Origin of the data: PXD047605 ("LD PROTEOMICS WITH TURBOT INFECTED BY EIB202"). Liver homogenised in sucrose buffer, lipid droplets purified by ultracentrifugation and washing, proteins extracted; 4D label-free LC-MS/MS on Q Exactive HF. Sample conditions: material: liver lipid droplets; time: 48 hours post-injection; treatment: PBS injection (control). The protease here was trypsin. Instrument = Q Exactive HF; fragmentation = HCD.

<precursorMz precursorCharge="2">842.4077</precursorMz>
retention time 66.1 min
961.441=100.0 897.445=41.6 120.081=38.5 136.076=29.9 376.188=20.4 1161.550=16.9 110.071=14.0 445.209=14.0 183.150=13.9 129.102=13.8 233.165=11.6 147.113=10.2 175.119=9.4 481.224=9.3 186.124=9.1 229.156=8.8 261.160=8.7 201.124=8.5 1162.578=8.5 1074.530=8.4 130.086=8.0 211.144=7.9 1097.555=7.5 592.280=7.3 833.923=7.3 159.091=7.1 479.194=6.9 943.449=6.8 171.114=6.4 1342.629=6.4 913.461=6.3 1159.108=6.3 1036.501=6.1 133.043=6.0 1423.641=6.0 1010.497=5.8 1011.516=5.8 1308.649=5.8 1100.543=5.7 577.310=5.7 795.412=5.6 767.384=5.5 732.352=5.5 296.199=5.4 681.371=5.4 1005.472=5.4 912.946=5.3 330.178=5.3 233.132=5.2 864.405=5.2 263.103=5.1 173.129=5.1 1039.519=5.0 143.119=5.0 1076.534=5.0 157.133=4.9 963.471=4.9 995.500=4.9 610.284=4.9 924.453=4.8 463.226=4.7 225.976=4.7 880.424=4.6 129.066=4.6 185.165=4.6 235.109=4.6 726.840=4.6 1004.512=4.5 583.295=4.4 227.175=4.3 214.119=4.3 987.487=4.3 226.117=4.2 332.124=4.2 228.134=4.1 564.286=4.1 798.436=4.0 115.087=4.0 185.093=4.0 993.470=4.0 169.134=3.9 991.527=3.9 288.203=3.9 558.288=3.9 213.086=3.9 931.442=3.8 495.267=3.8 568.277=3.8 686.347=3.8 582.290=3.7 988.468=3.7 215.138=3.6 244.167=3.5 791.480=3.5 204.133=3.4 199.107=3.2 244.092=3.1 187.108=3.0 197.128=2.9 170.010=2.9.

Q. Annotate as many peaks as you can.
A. 120.081 is immonium F, 175.119 is y(1), 233.165 is a(2), 261.160 is b(2), 288.203 is y(2), 376.188 is b(3), 481.224 is y(9)++, 577.310 is y(5), 582.290 is a(5), 592.280 is b(5)-H2O, 610.284 is b(5), 864.405 is y(8), 897.445 is y(9)-CH4SO, 943.449 is y(9)-H2O, 961.441 is y(9), 1074.530 is y(10), 1097.555 is y(11)-CH4SO, 1161.550 is y(11), 1308.649 is y(12), 1423.641 is y(13)

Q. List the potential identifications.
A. IFDFSLPGDDM[+15.9949]AALR (confident, 99%)

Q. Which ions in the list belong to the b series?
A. b2, b3 and b5.

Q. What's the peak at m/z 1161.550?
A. That peak, m/z 1161.550, is y(11): the last 11 residues (SLPGDDMAALR), charge 1+.